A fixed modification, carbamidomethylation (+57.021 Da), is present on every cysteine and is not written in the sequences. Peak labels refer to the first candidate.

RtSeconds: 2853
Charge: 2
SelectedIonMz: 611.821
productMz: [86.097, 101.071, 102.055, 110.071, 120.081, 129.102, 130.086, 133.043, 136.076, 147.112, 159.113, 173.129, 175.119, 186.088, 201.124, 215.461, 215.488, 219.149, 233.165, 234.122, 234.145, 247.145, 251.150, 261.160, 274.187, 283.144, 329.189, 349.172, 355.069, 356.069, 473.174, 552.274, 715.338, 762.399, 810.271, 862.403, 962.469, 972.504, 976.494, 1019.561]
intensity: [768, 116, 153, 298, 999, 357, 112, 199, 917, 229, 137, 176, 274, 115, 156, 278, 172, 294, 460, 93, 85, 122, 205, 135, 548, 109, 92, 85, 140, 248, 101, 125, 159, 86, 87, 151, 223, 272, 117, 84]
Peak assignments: 86.097 is immonium L/I; 101.071 is immonium Q; 102.055 is immonium E; 120.081 is immonium F; 129.102 is y1-H2O; 130.086 is y1-NH3; 147.112 is y1; 233.165 is a2; 234.145 is y2; 261.160 is b2; 762.399 is y7; 962.469 is y9
Rank 1: FIEASAELQSK
Posterior probability: 90%
Alternatives: none close
PTMs: none
Chemical formula: C54H87N13O19
Theoretical neutral mass: 1221.6241 Da
Bond coverage: 4 of 10
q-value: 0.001
Precursor neutral mass: 1221.627 Da
Residues whose order the peaks leave open: F1-I2, E3-A4, S5-Q9

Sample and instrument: The proteins had been digested by trypsin. Peptides were fragmented with HCD and the spectra were recorded on Q Exactive HF-X.